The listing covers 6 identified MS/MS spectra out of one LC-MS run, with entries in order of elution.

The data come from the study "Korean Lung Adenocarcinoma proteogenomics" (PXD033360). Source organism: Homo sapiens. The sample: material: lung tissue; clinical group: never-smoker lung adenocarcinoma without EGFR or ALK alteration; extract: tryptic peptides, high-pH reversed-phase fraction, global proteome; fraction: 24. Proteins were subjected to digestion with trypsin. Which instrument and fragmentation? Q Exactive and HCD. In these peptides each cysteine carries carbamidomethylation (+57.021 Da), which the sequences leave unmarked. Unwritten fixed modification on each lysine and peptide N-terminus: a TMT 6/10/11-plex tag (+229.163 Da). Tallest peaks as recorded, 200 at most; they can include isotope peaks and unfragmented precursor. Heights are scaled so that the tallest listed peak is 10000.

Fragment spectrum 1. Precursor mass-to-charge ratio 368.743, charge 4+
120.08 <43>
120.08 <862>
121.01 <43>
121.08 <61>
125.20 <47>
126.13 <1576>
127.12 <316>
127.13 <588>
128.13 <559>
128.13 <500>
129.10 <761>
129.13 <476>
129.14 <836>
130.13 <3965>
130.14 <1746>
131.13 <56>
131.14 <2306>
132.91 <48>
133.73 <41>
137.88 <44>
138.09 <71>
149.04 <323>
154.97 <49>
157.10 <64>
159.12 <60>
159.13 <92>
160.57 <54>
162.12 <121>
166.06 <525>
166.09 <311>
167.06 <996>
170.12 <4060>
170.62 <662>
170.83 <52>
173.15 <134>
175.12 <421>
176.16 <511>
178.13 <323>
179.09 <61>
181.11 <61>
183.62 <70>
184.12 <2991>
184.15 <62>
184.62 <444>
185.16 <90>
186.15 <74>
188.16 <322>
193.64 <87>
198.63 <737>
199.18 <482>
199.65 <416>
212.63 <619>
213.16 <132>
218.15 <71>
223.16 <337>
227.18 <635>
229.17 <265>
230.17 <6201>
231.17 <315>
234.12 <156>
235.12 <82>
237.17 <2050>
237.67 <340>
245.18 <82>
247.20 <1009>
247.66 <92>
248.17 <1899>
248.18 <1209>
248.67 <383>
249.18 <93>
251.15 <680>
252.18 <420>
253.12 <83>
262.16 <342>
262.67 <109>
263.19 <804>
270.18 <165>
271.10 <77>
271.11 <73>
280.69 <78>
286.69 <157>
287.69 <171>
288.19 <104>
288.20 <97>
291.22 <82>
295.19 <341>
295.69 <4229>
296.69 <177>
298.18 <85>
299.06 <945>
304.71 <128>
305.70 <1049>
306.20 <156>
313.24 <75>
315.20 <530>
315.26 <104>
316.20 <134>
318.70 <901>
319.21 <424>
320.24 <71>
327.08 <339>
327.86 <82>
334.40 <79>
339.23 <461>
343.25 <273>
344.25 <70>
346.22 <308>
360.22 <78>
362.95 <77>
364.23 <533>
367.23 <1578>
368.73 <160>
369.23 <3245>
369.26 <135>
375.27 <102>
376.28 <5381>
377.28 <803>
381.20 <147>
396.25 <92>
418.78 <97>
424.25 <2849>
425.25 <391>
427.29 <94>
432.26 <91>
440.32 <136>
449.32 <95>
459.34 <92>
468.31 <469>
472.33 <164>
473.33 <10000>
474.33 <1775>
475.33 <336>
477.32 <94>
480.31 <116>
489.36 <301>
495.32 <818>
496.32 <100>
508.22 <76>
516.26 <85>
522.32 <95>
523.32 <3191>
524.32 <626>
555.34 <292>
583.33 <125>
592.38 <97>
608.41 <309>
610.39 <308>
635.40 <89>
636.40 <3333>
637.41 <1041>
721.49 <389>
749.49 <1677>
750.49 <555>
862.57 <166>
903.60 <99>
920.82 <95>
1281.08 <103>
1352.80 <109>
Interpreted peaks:
- y1 +K, 376.28
- y2 +P, 473.33
- y2++, 237.17
- y3 +H, 610.39
- y3++, 305.70
- y5++ +LI, 418.78
- b1++ +H, 184.12
- b2 +G, 424.25
- b2++, 212.63
- b3 +V, 523.32
- b3++, 262.16
- b4 +L, 636.40
- b4++, 318.70
- b5 +L, 749.49
- b6 +I, 862.57
- y3-H2O, 592.38
- a1, 339.23
- a2, 396.25
- a3, 495.32
- a4, 608.41
- a5, 721.49
- int GV-CO, 129.10
- int GV, 157.10
- int VL-CO, 185.16
- int LL-CO, 199.18
- int VL, 213.16
- int IH-CO, 223.16
- int LL, 227.18
- int HP, 235.12
- int IH, 251.15
- int GVL, 270.18
- int LIH, 364.23
- int LLIH, 477.32
- tag ion, 230.17
- reporter, 126.13
- reporter, 127.12
- reporter, 127.13
- reporter, 128.13
- reporter, 128.13
- reporter, 129.13
- reporter, 129.14
- reporter, 130.13
- reporter, 130.14
- reporter, 131.13
- reporter, 131.14
- b1++ isotope, 184.62
- tag ion isotope, 231.17
- y2++ isotope, 237.67
- b3++ isotope, 262.67
- y3++ isotope, 306.20
- b4++ isotope, 319.21
- y1 isotope, 377.28
- b2 isotope, 425.25
- y2 isotope, 474.33
- y2 2nd isotope, 475.33
- a3 isotope, 496.32
- b3 isotope, 524.32
- b4 isotope, 637.41
- b5 isotope, 750.49
Best candidate: HGVLLIHPK
Assignment confidence: almost certain, 99%
Alternative assignments: none found
Molecular formula: C64[13C]8H120N16[15N]2O14
Cleavages seen: 8 of 8
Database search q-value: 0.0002
Protein match: Unconventional myosin-VIIb (MYO7B, Q6PIF6)
Protein's organism: Homo sapiens
Observed mass: 1470.943 Da

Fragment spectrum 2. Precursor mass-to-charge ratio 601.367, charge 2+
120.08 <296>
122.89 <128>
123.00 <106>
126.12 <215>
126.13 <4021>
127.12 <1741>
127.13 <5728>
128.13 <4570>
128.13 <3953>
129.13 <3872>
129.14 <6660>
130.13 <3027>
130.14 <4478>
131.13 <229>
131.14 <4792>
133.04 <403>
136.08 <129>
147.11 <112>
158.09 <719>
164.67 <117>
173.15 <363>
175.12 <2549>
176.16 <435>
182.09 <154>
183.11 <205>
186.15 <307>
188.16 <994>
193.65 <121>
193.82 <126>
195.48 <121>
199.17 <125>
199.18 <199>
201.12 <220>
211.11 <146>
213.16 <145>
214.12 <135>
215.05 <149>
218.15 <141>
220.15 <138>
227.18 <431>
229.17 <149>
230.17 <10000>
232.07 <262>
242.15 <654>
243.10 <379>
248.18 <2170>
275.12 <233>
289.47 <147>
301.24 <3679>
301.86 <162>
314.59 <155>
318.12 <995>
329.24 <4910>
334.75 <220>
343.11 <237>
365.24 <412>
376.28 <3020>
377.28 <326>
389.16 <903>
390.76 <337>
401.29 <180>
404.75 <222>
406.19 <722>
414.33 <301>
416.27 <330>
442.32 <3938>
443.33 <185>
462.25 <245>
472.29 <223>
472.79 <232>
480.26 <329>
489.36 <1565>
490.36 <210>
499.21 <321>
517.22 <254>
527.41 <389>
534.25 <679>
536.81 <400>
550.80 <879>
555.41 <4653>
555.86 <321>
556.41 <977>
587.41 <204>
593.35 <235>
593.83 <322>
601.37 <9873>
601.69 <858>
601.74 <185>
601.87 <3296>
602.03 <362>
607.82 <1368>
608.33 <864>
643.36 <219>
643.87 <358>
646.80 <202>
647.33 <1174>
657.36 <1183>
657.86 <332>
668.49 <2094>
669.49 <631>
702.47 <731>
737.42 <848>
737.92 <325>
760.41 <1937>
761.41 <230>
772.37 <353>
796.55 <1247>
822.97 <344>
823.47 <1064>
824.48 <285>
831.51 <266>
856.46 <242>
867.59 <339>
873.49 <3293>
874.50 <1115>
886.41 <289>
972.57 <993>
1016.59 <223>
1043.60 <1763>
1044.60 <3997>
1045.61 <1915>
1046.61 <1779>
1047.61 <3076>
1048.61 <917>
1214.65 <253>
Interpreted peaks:
- y1 +R, 175.12
- y3 +AC, 406.19
- y4 +Q, 534.25
- y5 +I, 647.33
- y6 +I, 760.41
- y7 +I, 873.49
- b1 +V, 329.24
- b2 +I, 442.32
- b3 +I, 555.41
- b4 +I, 668.49
- b5 +Q, 796.55
- b6 +A, 867.59
- y1-NH3, 158.09
- y2-NH3, 318.12
- y3-NH3, 389.16
- y4-NH3, 517.22
- a1, 301.24
- a2, 414.33
- a3, 527.41
- precursor++, 601.37
- int II-CO, 199.18
- int II, 227.18
- int AC, 232.07
- int IQ, 242.15
- imm C(cam), 133.04
- tag ion, 230.17
- reporter, 126.12
- reporter, 126.13
- reporter, 127.12
- reporter, 127.13
- reporter, 128.13
- reporter, 128.13
- reporter, 129.13
- reporter, 129.14
- reporter, 130.13
- reporter, 130.14
- reporter, 131.13
- reporter, 131.14
- b2 isotope, 443.33
- b3 isotope, 556.41
- precursor++ isotope, 601.87
- b4 isotope, 669.49
- y6 isotope, 761.41
- y7 isotope, 874.50
Best candidate: VIIIQACR
Assignment confidence: almost certain, 99%
Alternative assignments: none found
Molecular formula: C50[13C]4H97N14[15N]O13S
Cleavages seen: 7 of 7
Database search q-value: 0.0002
Protein match: Caspase-1 (CASP1, P29466)
Protein's organism: Homo sapiens
Observed mass: 1200.719 Da

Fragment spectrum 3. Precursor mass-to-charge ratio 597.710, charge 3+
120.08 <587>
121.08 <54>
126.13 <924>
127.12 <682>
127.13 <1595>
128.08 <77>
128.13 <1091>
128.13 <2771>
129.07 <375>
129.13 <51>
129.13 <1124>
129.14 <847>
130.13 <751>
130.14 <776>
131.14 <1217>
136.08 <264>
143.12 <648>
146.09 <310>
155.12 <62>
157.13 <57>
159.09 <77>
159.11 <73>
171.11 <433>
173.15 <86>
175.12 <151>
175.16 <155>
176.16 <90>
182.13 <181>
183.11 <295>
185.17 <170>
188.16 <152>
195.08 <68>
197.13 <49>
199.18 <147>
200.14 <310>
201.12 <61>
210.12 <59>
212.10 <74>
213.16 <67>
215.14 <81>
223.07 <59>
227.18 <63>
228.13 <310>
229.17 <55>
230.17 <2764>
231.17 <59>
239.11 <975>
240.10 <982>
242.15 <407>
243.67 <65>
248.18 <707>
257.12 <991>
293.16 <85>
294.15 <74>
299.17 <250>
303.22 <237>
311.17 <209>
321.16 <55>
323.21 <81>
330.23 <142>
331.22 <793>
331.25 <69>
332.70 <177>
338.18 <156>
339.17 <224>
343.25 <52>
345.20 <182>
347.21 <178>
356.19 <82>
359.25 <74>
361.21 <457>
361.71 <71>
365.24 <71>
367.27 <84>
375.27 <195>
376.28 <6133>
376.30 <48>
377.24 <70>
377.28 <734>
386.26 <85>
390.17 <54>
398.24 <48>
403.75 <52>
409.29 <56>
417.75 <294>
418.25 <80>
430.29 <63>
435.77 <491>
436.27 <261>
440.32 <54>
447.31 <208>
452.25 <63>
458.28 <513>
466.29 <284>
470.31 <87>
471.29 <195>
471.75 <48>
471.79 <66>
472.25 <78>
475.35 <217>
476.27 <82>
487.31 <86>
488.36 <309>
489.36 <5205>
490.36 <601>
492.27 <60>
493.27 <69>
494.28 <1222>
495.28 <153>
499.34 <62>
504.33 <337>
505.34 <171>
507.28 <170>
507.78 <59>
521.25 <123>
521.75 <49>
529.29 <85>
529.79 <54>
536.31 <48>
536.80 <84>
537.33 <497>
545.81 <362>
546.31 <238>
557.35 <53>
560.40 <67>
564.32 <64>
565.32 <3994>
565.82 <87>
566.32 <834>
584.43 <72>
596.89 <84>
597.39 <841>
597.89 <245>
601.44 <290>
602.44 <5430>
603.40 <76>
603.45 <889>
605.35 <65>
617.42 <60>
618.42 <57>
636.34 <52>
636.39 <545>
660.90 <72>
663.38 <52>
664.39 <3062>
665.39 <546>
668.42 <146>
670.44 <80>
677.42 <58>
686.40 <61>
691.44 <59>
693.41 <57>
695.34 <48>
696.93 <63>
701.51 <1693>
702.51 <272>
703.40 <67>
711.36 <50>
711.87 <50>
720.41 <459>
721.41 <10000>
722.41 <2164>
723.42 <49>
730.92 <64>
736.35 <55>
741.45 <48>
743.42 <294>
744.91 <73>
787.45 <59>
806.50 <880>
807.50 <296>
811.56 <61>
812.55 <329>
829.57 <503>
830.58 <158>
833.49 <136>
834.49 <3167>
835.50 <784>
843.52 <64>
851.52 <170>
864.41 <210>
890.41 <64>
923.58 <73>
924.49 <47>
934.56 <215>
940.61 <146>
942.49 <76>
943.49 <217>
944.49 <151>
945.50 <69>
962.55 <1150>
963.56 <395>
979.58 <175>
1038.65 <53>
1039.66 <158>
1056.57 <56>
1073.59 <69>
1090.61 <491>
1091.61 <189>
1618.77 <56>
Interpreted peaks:
- y1 +K, 376.28
- y2 +L, 489.36
- y3 +L, 602.44
- y4 +V, 701.51
- y5 +Q, 829.57
- b1 +T, 331.22
- b2 +Y, 494.28
- b3 +A, 565.32
- b4 +V, 664.39
- b5 +G, 721.41
- b6 +I, 834.49
- b7 +Q, 962.55
- b8 +Q, 1090.61
- y1-NH3, 359.25
- y3-H2O, 584.43
- y5-NH3, 812.55
- y6-NH3, 940.61
- b2-H2O, 476.27
- b5-H2O, 703.40
- b8-NH3, 1073.59
- a1, 303.22
- a2, 466.29
- a3, 537.33
- a4, 636.39
- a5, 693.41
- a6, 806.50
- a7, 934.56
- int AV-CO, 143.12
- int AV, 171.11
- int VL-CO, 185.17
- int LL-CO, 199.18
- int QV-CO, 200.14
- int VL, 213.16
- int LL, 227.18
- int QV, 228.13
- int IQ, 242.15
- int QQ, 257.12
- int GIQ, 299.17
- int QQV, 356.19
- int VGIQ, 398.24
- imm Y, 136.08
- tag ion, 230.17
- reporter, 126.13
- reporter, 127.12
- reporter, 127.13
- reporter, 128.13
- reporter, 128.13
- reporter, 129.13
- reporter, 129.13
- reporter, 129.14
- reporter, 130.13
- reporter, 130.14
- reporter, 131.14
- tag ion isotope, 231.17
- y1 isotope, 377.28
- y2 isotope, 490.36
- b2 isotope, 495.28
- b3 isotope, 566.32
- y3 isotope, 603.45
- b4 isotope, 665.39
- y4 isotope, 702.51
- b5 isotope, 722.41
- b5 2nd isotope, 723.42
- a6 isotope, 807.50
- y5 isotope, 830.58
- b6 isotope, 835.50
- b7 isotope, 963.56
- b8 isotope, 1091.61
Best candidate: TYAVGIQQVLLK
Assignment confidence: almost certain, 99%
Alternative assignments: none found
Molecular formula: C78[13C]8H145N17[15N]2O21
Cleavages seen: 11 of 11
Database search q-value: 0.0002
Protein match: Importin-8 (IPO8, O15397)
Protein's organism: Homo sapiens
Observed mass: 1790.108 Da

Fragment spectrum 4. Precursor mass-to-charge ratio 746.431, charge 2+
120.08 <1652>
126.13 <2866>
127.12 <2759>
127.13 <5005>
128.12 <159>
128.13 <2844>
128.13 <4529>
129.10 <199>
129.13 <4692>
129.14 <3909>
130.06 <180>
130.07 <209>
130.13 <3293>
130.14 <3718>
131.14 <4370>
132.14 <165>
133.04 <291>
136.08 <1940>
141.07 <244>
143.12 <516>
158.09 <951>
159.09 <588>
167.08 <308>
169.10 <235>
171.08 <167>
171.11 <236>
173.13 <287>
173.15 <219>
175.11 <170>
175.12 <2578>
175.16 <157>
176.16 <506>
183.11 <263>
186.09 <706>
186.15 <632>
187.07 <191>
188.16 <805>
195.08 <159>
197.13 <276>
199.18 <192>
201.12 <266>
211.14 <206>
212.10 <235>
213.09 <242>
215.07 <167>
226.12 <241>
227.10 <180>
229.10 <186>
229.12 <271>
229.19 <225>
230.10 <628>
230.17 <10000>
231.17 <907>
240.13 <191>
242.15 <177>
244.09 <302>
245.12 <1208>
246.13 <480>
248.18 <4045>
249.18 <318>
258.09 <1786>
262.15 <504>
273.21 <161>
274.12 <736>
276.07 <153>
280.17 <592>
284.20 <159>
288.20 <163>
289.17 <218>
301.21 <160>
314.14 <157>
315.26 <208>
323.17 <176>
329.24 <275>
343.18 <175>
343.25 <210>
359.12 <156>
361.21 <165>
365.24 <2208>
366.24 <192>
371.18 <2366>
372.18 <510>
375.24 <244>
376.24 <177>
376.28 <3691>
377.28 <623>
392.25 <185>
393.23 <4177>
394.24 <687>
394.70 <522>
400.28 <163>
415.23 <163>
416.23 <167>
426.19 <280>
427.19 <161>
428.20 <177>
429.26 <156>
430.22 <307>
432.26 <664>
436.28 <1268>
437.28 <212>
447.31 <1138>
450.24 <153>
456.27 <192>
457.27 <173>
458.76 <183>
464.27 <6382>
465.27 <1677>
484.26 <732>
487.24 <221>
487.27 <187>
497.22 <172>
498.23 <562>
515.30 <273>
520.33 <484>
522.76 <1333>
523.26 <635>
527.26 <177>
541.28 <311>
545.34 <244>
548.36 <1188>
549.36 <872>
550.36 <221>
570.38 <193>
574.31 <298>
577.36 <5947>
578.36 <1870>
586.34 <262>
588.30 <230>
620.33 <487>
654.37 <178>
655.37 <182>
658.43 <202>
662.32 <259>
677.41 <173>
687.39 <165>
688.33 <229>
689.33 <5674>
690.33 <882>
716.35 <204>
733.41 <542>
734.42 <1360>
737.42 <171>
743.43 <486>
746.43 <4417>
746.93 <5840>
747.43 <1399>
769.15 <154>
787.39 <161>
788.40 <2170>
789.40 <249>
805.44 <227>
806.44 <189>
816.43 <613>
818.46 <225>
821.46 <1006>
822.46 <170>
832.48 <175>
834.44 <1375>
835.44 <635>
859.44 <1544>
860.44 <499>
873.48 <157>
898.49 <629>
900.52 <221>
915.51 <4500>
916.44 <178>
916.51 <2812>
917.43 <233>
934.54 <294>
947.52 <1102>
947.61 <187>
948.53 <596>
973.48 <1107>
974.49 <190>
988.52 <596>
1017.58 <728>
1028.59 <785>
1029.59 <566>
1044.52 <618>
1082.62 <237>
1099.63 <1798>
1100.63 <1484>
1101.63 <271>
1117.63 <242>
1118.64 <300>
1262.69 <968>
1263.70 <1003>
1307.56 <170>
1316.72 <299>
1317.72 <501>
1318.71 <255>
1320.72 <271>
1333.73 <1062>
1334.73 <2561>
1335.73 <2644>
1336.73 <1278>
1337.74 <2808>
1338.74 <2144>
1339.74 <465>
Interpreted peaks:
- y1 +R, 175.12
- y2 +S, 262.15
- y3 +I, 375.24
- y4 +G, 432.26
- y5 +I, 545.34
- y6 +L, 658.43
- y7 +C, 818.46
- y8 +P, 915.51
- y9 +I, 1028.59
- y10 +A, 1099.63
- b1 +Y, 393.23
- b2 +A, 464.27
- b3 +I, 577.36
- b5 +PC, 834.44
- b6 +L, 947.52
- b8 +IG, 1117.63
- y1-NH3, 158.09
- y2-NH3, 245.12
- y4-NH3, 415.23
- y8-NH3, 898.49
- b5-H2O, 816.43
- a1, 365.24
- a2, 436.28
- a5, 806.44
- precursor++, 746.43
- int LIG, 284.20
- int IPC, 371.18
- int IPCL, 484.26
- int PCLIG, 541.28
- int PCLIGI, 654.37
- imm C(cam), 133.04
- imm Y, 136.08
- tag ion, 230.17
- reporter, 126.13
- reporter, 127.12
- reporter, 127.13
- reporter, 128.12
- reporter, 128.13
- reporter, 128.13
- reporter, 129.13
- reporter, 129.14
- reporter, 130.13
- reporter, 130.14
- reporter, 131.14
- reporter isotope, 132.14
- tag ion isotope, 231.17
- y2-NH3 isotope, 246.13
- a1 isotope, 366.24
- int IPC isotope, 372.18
- b1 isotope, 394.24
- a2 isotope, 437.28
- b2 isotope, 465.27
- b3 isotope, 578.36
- precursor++ isotope, 746.93
- precursor++ 2nd isotope, 747.43
- b5 isotope, 835.44
- y8 isotope, 916.51
- b6 isotope, 948.53
- y9 isotope, 1029.59
- y10 isotope, 1100.63
- y10 2nd isotope, 1101.63
- b8 isotope, 1118.64
Best candidate: YAIPCLIGISR
Assignment confidence: almost certain, 99%
Alternative assignments: none found
Molecular formula: C65[13C]4H115N16[15N]O17S
Cleavages seen: 10 of 10
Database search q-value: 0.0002
Protein match: Phosphatidylinositol 4-kinase alpha (PI4KA, P42356)
Protein's organism: Homo sapiens
Observed mass: 1490.847 Da

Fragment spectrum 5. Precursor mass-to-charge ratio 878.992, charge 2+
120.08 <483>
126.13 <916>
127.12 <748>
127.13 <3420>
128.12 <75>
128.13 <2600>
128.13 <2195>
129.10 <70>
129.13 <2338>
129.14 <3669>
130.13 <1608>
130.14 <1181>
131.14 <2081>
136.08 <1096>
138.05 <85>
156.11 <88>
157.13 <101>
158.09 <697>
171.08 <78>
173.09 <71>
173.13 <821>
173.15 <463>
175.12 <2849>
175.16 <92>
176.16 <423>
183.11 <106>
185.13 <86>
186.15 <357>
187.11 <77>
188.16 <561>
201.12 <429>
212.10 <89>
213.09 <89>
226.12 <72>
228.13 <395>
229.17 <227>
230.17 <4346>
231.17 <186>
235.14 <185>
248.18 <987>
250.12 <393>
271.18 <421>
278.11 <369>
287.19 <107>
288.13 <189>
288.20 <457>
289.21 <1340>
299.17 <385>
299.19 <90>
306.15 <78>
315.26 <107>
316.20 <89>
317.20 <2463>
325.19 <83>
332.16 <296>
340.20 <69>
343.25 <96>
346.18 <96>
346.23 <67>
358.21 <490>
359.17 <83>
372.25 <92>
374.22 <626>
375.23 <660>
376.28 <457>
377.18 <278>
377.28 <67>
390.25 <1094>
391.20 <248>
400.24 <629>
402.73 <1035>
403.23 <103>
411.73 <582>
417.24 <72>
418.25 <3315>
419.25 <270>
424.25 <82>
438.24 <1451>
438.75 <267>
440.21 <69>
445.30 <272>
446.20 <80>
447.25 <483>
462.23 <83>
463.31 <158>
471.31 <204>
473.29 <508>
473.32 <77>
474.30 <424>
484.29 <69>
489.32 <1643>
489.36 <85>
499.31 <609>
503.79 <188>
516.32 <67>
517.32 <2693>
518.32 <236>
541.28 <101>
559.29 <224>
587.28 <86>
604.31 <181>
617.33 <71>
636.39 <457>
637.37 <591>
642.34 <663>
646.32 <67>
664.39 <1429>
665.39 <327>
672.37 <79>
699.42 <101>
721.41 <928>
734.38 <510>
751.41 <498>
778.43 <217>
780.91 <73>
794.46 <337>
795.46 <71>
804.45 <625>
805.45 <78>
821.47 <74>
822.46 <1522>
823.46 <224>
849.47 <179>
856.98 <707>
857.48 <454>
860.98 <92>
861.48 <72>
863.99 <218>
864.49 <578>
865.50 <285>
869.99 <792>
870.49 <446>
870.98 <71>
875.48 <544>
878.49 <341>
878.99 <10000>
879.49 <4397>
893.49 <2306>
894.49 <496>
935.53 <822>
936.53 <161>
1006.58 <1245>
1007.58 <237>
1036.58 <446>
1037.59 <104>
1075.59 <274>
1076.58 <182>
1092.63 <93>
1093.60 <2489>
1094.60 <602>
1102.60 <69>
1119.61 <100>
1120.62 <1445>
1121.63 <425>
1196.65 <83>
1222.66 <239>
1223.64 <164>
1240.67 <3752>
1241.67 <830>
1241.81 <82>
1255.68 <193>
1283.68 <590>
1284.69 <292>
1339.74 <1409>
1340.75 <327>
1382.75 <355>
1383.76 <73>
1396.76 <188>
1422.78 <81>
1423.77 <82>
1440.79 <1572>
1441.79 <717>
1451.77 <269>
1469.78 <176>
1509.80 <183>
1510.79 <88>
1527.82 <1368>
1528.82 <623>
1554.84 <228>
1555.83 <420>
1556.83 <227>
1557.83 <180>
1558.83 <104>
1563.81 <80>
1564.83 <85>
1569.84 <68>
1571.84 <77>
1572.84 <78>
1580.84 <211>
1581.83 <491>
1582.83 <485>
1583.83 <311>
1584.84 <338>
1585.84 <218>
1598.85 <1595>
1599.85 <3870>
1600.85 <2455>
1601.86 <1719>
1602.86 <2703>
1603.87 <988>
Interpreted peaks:
- y1 +R, 175.12
- y2 +L, 288.20
- y3 +S, 375.23
- y5 +YV, 637.37
- y6 +N, 751.41
- y7 +L, 864.49
- y8 +A, 935.53
- y9 +T, 1036.58
- y10 +G, 1093.60
- y11 +F, 1240.67
- y12 +V, 1339.74
- y13 +T, 1440.79
- b1 +S, 317.20
- b2 +T, 418.25
- b3 +V, 517.32
- b4 +F, 664.39
- b5 +G, 721.41
- b6 +T, 822.46
- b7 +A, 893.49
- b8 +L, 1006.58
- b9 +N, 1120.62
- b10 +Y, 1283.68
- b11 +V, 1382.75
- b12 +S, 1469.78
- y1-NH3, 158.09
- y2-NH3, 271.18
- y3-NH3, 358.21
- y6-NH3, 734.38
- y10-H2O, 1075.59
- y10-NH3, 1076.58
- y11-H2O, 1222.66
- y11-NH3, 1223.64
- y13-H2O, 1422.78
- y13-NH3, 1423.77
- b2-H2O, 400.24
- b3-H2O, 499.31
- b6-H2O, 804.45
- b7-H2O, 875.48
- b9-H2O, 1102.60
- b12-H2O, 1451.77
- a1, 289.21
- a2, 390.25
- a3, 489.32
- a4, 636.39
- a6, 794.46
- a7, 865.50
- a9, 1092.63
- a10, 1255.68
- a12, 1441.79
- precursor-H2O++, 869.99
- precursor++, 878.99
- int AL-CO, 157.13
- int TA, 173.09
- int TV-CO, 173.13
- int TV-H2O, 183.11
- int AL, 185.13
- int VS, 187.11
- int TV, 201.12
- int LN, 228.13
- int NY-CO, 250.12
- int NY, 278.11
- int FGT-H2O, 288.13
- int ALN, 299.17
- int FGT, 306.15
- int NYV, 377.18
- int LNY, 391.20
- int ALNY, 462.23
- imm F, 120.08
- imm Y, 136.08
- tag ion, 230.17
- reporter, 126.13
- reporter, 127.12
- reporter, 127.13
- reporter, 128.12
- reporter, 128.13
- reporter, 128.13
- reporter, 129.13
- reporter, 129.14
- reporter, 130.13
- reporter, 130.14
- reporter, 131.14
- tag ion isotope, 231.17
- b2 isotope, 419.25
- b3 isotope, 518.32
- b4 isotope, 665.39
- a6 isotope, 795.46
- b6-H2O isotope, 805.45
- b6 isotope, 823.46
- precursor-H2O++ isotope, 870.49
- precursor-H2O++ 2nd isotope, 870.98
- precursor++ isotope, 879.49
- b7 isotope, 894.49
- y8 isotope, 936.53
- b8 isotope, 1007.58
- y9 isotope, 1037.59
- y10 isotope, 1094.60
- b9 isotope, 1121.63
- y11 isotope, 1241.67
- b10 isotope, 1284.69
- y12 isotope, 1340.75
- b11 isotope, 1383.76
Best candidate: STVFGTALNYVSLR
Assignment confidence: almost certain, 99%
Alternative assignments: none found
Molecular formula: C77[13C]4H130N19[15N]O23
Cleavages seen: 13 of 13
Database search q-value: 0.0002
Protein match: Lanosterol synthase (LSS, P48449)
Protein's organism: Homo sapiens
Observed mass: 1755.969 Da

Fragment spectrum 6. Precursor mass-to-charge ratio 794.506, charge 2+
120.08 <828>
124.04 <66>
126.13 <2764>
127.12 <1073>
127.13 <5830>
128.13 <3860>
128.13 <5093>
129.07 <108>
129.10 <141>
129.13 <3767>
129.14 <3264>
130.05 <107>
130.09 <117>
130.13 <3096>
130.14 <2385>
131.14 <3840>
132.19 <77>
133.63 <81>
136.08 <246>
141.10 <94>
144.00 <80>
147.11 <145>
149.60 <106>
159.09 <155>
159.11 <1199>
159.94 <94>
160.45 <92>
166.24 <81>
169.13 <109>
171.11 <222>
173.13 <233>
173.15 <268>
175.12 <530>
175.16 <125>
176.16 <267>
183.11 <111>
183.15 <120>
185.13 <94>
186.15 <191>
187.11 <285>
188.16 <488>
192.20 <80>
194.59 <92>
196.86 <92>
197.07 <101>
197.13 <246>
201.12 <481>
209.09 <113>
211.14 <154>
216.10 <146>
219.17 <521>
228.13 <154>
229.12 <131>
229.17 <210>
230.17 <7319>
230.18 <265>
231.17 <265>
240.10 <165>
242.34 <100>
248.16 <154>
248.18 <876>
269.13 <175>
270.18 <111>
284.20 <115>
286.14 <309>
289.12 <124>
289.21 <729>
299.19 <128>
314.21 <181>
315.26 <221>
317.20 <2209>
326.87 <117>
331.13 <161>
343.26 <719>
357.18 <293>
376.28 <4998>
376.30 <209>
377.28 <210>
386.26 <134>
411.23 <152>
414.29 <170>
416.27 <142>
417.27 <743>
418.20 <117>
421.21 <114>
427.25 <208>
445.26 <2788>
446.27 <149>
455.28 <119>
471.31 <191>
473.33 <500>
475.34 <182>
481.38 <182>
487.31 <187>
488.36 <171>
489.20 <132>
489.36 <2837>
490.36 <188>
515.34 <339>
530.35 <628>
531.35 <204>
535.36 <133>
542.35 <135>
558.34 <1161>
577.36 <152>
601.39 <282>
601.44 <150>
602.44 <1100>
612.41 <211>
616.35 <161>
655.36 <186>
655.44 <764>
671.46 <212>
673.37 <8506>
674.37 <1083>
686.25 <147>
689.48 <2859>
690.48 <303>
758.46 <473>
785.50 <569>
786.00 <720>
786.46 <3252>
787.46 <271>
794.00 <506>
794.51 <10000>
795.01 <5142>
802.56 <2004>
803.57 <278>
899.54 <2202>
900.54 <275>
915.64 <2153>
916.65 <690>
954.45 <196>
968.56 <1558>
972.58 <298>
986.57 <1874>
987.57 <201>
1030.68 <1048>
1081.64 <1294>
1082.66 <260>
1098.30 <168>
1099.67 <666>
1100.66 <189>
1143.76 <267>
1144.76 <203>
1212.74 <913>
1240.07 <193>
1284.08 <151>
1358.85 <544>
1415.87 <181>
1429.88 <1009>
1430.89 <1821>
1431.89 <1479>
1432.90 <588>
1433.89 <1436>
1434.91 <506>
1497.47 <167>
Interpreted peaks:
- y1 +K, 376.28
- y2 +L, 489.36
- y3 +L, 602.44
- y4 +S, 689.48
- y5 +L, 802.56
- y6 +I, 915.64
- y7 +D, 1030.68
- y8 +L, 1143.76
- b1 +S, 317.20
- b2 +Q, 445.26
- b3 +L, 558.34
- b4 +D, 673.37
- b5 +I, 786.46
- b6 +L, 899.54
- b7 +S, 986.57
- b9 +LL, 1212.74
- y4-H2O, 671.46
- b2-H2O, 427.25
- b4-H2O, 655.36
- b7-H2O, 968.56
- b8-H2O, 1081.64
- a1, 289.21
- a2, 417.27
- a3, 530.35
- a5, 758.46
- precursor-H2O++, 785.50
- precursor-NH3++, 786.00
- precursor++, 794.51
- int LS-CO, 173.13
- int LS-H2O, 183.11
- int LS, 201.12
- int LD, 229.12
- int ILS, 314.21
- int QLD, 357.18
- tag ion, 230.17
- reporter, 126.13
- reporter, 127.12
- reporter, 127.13
- reporter, 128.13
- reporter, 128.13
- reporter, 129.13
- reporter, 129.14
- reporter, 130.13
- reporter, 130.14
- reporter, 131.14
- tag ion isotope, 231.17
- y1 isotope, 377.28
- b2 isotope, 446.27
- y2 isotope, 490.36
- a3 isotope, 531.35
- b4 isotope, 674.37
- y4 isotope, 690.48
- b5 isotope, 787.46
- precursor++ isotope, 795.01
- y5 isotope, 803.57
- b6 isotope, 900.54
- y6 isotope, 916.65
- b7 isotope, 987.57
- y8 isotope, 1144.76
Best candidate: SQLDILSLLK
Assignment confidence: almost certain, 99%
Alternative assignments: none found
Molecular formula: C67[13C]8H132N14[15N]2O20
Cleavages seen: 9 of 9
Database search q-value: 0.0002
Protein match: Histone-lysine N-methyltransferase 2D (KMT2D, O14686)
Protein's organism: Homo sapiens
Observed mass: 1586.997 Da